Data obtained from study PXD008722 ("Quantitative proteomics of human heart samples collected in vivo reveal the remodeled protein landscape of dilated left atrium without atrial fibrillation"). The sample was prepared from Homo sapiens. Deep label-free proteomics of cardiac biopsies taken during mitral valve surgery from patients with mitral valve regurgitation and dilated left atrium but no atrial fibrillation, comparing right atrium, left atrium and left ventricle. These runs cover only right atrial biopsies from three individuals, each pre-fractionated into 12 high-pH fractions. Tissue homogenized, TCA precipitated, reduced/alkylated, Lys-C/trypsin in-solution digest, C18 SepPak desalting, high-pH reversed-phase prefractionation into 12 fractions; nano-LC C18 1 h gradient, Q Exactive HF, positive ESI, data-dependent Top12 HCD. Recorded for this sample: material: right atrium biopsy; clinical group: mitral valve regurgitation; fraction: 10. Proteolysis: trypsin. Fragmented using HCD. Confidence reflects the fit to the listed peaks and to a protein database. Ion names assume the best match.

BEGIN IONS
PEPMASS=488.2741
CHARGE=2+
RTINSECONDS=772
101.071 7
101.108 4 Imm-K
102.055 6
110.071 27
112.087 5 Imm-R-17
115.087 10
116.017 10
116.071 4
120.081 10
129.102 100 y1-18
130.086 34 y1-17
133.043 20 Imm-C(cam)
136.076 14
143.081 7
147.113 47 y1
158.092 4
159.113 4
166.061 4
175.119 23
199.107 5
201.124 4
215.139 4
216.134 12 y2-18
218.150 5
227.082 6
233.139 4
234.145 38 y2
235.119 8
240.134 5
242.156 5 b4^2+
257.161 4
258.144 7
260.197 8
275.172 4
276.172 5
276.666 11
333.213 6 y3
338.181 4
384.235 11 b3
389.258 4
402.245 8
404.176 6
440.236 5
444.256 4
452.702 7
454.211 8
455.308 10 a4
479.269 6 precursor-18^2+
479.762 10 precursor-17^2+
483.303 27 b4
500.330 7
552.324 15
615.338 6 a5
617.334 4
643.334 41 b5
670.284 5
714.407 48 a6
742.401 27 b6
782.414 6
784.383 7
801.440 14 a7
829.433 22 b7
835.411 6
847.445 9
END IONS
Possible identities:
1. RLNVC(+57.02)VSK (confidence 99%)
PTMs: carbamidomethylation on C5
Elemental formula: C40H74N14O12S
Precursor error: +0.5 ppm
Matched intensity: 61%
Backbone bonds with an ion: 5 of 7
Taxon: Homo sapiens
Order taken from the database: R1-N3